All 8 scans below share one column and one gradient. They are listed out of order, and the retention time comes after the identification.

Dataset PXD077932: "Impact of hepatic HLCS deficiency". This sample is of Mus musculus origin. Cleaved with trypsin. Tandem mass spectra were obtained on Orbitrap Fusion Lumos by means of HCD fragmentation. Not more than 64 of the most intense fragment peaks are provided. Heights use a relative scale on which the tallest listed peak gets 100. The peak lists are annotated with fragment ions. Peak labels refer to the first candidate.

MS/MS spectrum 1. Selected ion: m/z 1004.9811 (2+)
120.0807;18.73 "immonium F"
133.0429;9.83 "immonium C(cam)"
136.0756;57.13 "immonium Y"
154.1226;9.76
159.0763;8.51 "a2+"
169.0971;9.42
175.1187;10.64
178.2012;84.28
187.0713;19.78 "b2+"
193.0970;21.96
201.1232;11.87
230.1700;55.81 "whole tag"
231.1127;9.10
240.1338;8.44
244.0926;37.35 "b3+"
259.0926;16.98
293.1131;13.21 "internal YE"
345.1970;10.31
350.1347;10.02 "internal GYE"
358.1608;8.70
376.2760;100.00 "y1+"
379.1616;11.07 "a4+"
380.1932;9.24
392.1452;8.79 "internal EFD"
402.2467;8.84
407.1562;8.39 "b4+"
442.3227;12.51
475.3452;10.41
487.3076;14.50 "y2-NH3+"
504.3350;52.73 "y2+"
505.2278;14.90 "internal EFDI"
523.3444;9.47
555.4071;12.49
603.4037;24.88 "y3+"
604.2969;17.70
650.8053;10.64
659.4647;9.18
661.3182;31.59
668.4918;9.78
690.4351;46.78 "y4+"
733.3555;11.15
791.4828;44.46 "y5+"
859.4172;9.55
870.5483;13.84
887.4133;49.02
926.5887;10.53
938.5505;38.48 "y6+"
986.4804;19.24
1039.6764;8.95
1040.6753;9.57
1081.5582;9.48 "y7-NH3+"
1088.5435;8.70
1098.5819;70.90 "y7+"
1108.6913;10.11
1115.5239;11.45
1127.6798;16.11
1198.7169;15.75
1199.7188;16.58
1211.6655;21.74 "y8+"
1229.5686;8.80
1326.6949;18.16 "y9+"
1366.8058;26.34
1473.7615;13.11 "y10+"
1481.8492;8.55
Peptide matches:
1. DAGYEFDIC[+57.0215]FTSVQK[+229.1629]	99%
RT: 73.5 min

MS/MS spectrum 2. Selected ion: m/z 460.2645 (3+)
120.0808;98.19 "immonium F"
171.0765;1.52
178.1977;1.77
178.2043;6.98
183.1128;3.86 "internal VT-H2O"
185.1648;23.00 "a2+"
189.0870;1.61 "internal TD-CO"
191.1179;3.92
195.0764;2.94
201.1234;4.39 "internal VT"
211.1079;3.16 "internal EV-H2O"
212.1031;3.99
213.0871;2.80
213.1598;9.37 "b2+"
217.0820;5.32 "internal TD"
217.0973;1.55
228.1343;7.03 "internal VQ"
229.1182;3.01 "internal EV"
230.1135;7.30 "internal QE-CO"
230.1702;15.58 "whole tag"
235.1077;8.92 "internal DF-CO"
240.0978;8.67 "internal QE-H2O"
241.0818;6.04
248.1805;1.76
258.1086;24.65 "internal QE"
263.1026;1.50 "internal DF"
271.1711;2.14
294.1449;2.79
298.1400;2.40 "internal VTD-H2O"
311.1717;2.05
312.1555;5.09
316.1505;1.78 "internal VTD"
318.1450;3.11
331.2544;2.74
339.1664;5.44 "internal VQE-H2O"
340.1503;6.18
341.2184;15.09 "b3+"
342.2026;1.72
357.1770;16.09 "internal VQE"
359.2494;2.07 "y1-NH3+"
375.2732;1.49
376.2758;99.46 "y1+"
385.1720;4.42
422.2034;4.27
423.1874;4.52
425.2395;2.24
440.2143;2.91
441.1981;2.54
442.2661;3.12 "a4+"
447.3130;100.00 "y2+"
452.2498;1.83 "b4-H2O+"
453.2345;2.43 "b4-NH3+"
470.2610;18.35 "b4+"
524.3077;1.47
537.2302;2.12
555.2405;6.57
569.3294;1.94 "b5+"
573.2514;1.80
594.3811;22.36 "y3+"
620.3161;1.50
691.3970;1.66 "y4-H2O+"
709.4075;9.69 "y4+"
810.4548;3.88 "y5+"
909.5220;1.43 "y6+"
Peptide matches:
1. LVQEVTDFAK[+229.1629]	99%
RT: 53.0 min

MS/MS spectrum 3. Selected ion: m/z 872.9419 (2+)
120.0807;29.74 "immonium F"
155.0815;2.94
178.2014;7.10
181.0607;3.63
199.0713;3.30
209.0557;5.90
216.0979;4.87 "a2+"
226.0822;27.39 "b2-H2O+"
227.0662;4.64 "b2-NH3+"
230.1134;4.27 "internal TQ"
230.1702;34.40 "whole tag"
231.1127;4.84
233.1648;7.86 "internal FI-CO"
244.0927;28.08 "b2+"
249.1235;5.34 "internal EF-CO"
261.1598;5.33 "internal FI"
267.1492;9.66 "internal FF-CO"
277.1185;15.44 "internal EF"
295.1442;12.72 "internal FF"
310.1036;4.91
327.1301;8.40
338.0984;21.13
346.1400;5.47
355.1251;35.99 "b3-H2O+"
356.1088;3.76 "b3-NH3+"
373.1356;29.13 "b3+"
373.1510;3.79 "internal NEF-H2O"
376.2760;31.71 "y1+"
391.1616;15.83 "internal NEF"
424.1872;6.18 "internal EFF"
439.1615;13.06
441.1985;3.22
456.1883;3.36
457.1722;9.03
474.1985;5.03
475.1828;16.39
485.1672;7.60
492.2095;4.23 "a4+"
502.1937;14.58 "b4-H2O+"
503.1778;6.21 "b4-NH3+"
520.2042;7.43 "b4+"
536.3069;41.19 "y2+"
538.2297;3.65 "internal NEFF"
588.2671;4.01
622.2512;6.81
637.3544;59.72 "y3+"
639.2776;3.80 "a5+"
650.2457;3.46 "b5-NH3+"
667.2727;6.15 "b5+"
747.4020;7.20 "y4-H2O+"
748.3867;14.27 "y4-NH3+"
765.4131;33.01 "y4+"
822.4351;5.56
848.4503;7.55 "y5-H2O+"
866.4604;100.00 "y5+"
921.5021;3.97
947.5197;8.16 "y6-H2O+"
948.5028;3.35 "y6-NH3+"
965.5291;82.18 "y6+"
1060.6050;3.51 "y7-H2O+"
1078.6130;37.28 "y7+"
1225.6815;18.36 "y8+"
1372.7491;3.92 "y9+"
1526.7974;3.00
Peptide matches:
1. ENEFFIVTQTC[+57.0215]K[+229.1629]	99%
RT: 60.8 min

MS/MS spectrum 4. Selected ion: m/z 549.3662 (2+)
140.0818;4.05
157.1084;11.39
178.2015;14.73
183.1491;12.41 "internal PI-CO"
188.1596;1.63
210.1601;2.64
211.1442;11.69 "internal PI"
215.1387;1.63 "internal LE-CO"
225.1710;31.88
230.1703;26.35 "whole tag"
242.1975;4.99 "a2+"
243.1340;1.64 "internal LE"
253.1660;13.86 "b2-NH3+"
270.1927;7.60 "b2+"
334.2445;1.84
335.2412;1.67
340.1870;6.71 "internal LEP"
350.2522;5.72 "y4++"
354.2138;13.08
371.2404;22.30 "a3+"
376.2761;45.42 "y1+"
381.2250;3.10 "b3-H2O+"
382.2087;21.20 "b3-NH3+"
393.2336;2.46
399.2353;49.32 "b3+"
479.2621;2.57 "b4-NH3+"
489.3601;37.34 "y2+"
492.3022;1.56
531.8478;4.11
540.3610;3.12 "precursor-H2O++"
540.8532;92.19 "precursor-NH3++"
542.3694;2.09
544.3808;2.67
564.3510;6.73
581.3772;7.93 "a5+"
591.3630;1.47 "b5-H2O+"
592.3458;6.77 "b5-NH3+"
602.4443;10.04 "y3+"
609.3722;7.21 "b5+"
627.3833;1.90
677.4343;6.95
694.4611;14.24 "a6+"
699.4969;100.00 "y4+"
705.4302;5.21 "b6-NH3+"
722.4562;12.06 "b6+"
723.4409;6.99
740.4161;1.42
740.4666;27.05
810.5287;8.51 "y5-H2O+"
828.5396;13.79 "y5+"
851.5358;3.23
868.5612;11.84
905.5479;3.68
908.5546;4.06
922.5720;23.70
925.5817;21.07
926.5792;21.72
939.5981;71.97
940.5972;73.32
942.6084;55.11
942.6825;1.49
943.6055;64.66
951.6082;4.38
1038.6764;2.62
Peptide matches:
1. RLEPIIK[+229.1629]	99%
RT: 37.5 min

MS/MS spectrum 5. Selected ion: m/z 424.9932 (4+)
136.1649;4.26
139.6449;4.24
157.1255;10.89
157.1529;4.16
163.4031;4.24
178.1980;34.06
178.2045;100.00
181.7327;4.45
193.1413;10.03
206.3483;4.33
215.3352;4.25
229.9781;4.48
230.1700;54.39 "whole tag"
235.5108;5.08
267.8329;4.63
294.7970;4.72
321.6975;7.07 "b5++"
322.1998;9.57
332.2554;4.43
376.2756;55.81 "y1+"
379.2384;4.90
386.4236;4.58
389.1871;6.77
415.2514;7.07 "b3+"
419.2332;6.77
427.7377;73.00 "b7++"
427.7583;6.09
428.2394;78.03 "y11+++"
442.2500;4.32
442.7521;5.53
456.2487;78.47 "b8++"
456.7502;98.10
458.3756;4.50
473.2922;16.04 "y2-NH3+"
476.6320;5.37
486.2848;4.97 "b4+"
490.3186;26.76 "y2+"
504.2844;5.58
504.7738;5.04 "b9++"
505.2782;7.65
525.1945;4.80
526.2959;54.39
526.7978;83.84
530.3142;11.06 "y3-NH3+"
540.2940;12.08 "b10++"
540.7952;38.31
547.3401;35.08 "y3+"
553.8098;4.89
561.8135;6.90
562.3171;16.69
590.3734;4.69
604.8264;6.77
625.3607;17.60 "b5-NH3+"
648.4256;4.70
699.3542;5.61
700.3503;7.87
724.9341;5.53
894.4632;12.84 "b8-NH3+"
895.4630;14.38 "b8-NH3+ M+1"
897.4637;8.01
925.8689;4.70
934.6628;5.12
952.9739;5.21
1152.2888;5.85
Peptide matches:
1. [+229.1629]-GGAARPN[+0.9840]GPAAGNK[+229.1629]	95%
RT: 21.2 min

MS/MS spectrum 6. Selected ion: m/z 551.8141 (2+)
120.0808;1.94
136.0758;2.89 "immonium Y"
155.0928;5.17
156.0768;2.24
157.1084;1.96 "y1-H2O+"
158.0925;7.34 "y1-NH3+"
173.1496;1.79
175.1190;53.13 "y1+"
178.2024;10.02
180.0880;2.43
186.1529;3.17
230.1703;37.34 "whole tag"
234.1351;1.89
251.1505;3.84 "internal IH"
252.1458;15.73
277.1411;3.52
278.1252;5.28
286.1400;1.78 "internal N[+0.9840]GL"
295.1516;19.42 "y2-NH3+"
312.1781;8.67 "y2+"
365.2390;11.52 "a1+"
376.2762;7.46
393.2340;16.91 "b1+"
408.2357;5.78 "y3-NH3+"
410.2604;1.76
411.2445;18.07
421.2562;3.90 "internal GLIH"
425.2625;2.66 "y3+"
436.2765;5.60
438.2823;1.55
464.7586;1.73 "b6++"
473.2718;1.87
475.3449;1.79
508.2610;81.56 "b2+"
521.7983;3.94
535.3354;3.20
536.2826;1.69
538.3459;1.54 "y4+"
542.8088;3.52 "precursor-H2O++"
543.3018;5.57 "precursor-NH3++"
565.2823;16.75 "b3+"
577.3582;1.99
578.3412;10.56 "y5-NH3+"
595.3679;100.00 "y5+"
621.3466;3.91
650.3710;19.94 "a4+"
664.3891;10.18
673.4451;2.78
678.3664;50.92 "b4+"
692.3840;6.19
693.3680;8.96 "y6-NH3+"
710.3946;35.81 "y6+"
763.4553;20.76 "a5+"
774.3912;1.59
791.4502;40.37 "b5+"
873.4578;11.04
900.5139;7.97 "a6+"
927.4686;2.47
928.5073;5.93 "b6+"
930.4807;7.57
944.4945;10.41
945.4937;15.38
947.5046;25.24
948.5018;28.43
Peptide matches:
1. [+229.1629]-YN[+0.9840]GLIHR	99%
RT: 36.3 min

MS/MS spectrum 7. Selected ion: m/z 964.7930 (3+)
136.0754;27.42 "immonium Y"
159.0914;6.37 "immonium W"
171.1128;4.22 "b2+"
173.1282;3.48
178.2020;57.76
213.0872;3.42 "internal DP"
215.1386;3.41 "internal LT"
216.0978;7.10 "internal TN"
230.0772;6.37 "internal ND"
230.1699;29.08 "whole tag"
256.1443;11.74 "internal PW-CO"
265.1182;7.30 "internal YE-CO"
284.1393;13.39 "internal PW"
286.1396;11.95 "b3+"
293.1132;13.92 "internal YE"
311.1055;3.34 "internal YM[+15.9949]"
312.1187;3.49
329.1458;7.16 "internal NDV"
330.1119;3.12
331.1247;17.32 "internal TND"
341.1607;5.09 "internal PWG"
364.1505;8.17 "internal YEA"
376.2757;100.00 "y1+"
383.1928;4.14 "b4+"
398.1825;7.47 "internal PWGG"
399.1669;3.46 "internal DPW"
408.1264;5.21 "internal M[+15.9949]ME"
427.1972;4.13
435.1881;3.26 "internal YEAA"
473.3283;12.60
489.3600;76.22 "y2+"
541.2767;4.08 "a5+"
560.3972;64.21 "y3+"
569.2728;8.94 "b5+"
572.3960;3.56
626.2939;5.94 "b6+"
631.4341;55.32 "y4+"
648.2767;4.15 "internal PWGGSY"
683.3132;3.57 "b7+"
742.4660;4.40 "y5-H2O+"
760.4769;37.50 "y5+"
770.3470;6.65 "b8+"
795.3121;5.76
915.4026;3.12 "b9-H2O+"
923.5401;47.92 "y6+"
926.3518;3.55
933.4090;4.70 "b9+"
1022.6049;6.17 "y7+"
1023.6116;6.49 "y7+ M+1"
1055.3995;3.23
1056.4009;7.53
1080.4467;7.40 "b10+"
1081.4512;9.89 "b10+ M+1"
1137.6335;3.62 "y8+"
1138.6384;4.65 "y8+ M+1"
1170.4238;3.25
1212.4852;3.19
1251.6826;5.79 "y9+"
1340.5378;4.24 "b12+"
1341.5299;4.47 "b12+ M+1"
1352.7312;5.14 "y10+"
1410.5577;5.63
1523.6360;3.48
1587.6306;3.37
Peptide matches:
1. VADPWGGSYM[+15.9949]MESLTNDVYEAALK[+229.1629]	95%
2. VADPWGGSYMM[+15.9949]ESLTNDVYEAALK[+229.1629]	5%
The site of the modification is ambiguous.
RT: 75.2 min

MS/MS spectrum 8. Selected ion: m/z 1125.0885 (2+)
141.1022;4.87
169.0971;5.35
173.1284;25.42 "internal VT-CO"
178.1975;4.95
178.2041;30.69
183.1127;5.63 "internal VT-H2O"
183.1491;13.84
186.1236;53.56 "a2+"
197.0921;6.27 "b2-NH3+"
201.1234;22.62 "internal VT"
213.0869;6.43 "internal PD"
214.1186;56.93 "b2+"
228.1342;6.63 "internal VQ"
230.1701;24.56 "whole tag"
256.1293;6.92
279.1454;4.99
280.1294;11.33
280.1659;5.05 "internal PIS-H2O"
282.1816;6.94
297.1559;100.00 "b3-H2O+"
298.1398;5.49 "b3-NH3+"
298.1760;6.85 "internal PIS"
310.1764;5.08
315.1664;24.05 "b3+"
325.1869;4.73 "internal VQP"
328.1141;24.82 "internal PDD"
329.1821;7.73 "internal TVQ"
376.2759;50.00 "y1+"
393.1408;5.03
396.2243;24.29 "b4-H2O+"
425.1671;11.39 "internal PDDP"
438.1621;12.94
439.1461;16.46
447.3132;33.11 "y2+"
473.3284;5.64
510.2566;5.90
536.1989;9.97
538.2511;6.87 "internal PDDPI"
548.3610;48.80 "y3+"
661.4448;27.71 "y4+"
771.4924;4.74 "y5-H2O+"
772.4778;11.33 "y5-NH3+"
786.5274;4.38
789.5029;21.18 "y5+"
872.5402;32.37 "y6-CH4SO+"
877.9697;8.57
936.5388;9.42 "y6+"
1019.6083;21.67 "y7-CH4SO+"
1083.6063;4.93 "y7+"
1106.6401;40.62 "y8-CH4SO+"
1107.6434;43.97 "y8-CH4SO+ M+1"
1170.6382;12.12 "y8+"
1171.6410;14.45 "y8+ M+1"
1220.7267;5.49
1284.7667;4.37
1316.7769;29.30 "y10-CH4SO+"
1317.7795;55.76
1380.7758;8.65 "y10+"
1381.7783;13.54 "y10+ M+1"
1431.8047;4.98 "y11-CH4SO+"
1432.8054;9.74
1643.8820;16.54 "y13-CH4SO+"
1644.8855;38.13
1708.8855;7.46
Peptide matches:
1. NVTVQPDDPISFM[+15.9949]QLTAK[+229.1629]	99%
RT: 62.6 min